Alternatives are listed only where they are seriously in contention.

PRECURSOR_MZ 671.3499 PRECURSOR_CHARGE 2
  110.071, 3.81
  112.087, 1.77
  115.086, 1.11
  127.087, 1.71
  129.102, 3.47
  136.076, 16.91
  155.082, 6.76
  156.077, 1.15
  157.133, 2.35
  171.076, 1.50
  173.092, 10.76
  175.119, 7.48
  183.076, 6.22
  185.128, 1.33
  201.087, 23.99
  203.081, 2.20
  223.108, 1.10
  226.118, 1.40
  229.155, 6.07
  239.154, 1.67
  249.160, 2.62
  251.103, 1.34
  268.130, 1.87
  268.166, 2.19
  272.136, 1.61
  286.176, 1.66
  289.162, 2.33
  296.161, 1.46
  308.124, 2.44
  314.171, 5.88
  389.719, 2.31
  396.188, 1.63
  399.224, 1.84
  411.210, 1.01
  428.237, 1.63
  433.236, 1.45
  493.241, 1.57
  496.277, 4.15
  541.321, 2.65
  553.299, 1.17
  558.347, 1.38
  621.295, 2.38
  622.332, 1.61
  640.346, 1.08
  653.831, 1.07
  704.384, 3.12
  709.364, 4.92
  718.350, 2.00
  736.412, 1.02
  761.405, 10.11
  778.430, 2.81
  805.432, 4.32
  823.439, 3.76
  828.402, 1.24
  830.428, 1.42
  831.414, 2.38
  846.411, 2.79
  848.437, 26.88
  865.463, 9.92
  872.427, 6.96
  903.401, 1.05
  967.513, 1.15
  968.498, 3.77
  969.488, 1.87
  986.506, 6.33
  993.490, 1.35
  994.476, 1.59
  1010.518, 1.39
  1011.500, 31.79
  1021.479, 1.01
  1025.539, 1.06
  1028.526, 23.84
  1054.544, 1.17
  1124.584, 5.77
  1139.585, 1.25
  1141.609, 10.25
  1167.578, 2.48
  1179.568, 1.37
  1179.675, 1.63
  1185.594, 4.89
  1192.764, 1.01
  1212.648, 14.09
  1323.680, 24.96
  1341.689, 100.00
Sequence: EAIYSGYIRNR
Conf.: firm, 99%
Mods: none
Mass error: +1.2 ppm
Intensity explained: 71%
Source protein: Structural maintenance of chromosomes flexible hinge domain-containing protein 1 (SMCHD1, A6NHR9)
Residues whose order the peaks leave open: G6-Y7, I8-R9
Annotation: 112.09 [Imm-R-NH3] | 136.08 [Imm-Y] | 157.13 [int. AI-CO] | 173.09 [a2] | 175.12 [y1] | 183.08 [b2-H2O] | 185.13 [int. AI] | 201.09 [b2] | 223.11 [int. YS-CO] | 251.10 [int. YS] | 272.14 [y2-NH3] | 286.18 [a3] | 289.16 [y2] | 296.16 [b3-H2O] | 308.12 [int. YSG] | 314.17 [b3] | 389.72 [y6++] | 428.24 [y3-NH3] | 433.24 [y7++] | 541.32 [y4-NH3] | 558.35 [y4] | 704.38 [y5-NH3] | 761.41 [y6-NH3] | 778.43 [y6] | 848.44 [y7-NH3] | 865.46 [y7] | 1010.52 [y8-H2O] | 1011.50 [y8-NH3] | 1028.53 [y8] | 1124.58 [y9-NH3] | 1139.59 [a10] | 1141.61 [y9] | 1167.58 [b10] | 1212.65 [y10] | 1341.69 [p]

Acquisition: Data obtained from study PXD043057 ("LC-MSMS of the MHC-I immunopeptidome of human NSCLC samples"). Organism: Homo sapiens. Recorded for this sample: material: lung tumor tissue; clinical group: non-small cell lung carcinoma; extract: MHC class I immunoprecipitation (W6/32), eluted peptides. A protease was not used on the sample before the peptides were measured. Acquisition instrument: orbitrap.